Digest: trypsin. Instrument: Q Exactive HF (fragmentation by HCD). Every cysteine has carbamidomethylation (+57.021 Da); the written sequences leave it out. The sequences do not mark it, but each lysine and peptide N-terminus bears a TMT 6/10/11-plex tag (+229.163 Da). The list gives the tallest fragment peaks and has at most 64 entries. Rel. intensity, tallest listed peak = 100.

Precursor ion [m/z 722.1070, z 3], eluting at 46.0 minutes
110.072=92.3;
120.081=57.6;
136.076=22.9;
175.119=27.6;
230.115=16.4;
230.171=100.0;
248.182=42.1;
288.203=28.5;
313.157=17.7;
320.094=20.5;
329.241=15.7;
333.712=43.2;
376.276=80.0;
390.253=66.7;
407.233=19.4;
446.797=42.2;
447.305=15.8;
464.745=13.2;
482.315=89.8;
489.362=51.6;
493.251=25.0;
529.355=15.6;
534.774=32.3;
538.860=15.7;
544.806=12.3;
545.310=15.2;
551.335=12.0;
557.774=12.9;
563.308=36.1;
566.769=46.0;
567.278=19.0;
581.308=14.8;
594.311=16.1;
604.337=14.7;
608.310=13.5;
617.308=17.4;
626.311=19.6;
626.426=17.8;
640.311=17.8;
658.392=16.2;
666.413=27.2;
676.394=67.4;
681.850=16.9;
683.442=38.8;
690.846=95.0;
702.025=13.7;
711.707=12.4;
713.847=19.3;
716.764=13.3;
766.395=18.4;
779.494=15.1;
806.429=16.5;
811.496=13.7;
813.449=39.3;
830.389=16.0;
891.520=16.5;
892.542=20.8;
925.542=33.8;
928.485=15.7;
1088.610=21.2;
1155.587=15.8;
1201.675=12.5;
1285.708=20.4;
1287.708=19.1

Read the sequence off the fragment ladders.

Precursor m/z 722.1070, charge 3+, neutral mass 2163.299 Da.

Reading from the C-terminal end, the y series starts at water plus a proton (19.018):
y1 376.276: +357.258 = K(+229.16)
y2 489.362: +113.086 = L/I
y3 626.426: +137.064 = H
y4 683.442: +57.016 = G
y5 811.496: +128.054 = Q
y6 925.542: +114.046 = N
y7 1088.610: +163.068 = Y
y8 1201.675: +113.065 = L/I
From the last y ion up to MH+: 962.63 = unidentified residues

The b ladder begins at 1.007 (a proton) and is read from the N-terminus:
b1 329.241: +328.234 = V with the terminal +229.16
b3 529.355: +200.114 = a gap (could be L/I + S, or T + V, in either order)
b4 666.413: +137.058 = H
b5 779.494: +113.081 = L/I

The complement of y 1201.675 lies 184.14 from b 779.494: unidentified residues

Result: V<gap 200.114>HL<gap 184.14>LYNQGHLK, incomplete where a mass is shown. L stands for leucine or isoleucine, which have the same mass.

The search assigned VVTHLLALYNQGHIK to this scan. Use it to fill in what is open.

VT weighs 200.116, for the gap of 200.114.
LA weighs 184.121, for the gap of 184.14.
Whole peptide: calculated 2163.293 Da, measured 2163.299.

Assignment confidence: 99%
Annotation: y1 376.28; y2 489.36; y3 626.43; y4 683.44; y5 811.50; y6 925.54; y7 1088.61; y7^2 544.81; y8 1201.68; b1 329.24; b3 529.36; b4 666.41; b4^2 333.71; b5 779.49; b5^2 390.25; b6^2 446.80; b7^2 482.32; b8^2 538.86; H immonium 110.07; Y immonium 136.08; whole tag 230.17; y7^2+i 545.31